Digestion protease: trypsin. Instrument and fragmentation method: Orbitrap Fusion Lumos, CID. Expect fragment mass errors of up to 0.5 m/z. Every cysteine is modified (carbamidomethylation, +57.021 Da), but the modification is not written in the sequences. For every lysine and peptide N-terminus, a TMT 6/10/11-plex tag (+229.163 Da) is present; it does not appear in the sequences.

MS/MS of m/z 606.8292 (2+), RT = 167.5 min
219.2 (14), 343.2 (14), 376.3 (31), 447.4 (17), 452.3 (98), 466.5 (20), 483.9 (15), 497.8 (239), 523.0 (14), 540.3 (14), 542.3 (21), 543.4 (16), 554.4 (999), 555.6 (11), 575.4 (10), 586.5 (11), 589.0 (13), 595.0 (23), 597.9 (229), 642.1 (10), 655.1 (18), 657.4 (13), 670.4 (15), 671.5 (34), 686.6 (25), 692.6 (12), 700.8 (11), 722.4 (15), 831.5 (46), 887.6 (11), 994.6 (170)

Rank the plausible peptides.
LSIQCYLS - confident

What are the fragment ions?
  597.9 precursor-H2O^2
  994.6 b6
  831.5 b5
  671.5 b4
  542.3 y4
  219.2 y2

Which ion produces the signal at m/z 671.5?
m/z 671.5: b4, the first 4 residues (LSIQ), charge 1+.

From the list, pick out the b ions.
b4, b5 and b6.